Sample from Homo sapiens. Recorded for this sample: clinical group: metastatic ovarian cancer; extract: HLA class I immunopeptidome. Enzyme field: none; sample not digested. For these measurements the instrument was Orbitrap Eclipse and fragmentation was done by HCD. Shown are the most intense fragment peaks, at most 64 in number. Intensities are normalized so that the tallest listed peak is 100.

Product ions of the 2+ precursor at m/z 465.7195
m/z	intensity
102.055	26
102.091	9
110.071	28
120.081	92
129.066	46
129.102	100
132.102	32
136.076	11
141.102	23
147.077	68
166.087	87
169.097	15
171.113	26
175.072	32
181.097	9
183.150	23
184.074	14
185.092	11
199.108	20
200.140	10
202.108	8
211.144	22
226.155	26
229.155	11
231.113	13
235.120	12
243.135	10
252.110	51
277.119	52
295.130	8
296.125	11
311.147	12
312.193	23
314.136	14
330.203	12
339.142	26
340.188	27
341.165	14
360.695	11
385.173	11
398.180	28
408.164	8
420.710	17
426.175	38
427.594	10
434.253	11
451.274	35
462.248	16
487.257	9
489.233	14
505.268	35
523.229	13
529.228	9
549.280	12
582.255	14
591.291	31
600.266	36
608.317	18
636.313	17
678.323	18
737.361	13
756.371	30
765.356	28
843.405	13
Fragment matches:
Imm-E: 102.055
Imm-H: 110.071
Imm-F: 120.081
a2: 147.077
y1: 166.087
b2: 175.072
internal GGH: 252.110
y2-H2O: 277.119
y2: 295.130
internal SGGH: 339.142
internal PLE: 340.188
a5: 398.180
b5-H2O: 408.164
b5: 426.175
y4-H2O: 487.257
y4: 505.268
b6: 523.229
a7: 608.317
b7: 636.313
a8: 737.361
y7: 756.371
b8: 765.356
y8: 843.405
Proposed peptide: SSGGHPLEF, probability 98%
Modifications: none
Calculated monoisotopic mass: 929.4243 Da
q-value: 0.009
Source protein: UV excision repair protein RAD23 homolog B (RAD23B, P54727)
Location: 270-278
Precursor neutral mass: 929.424 Da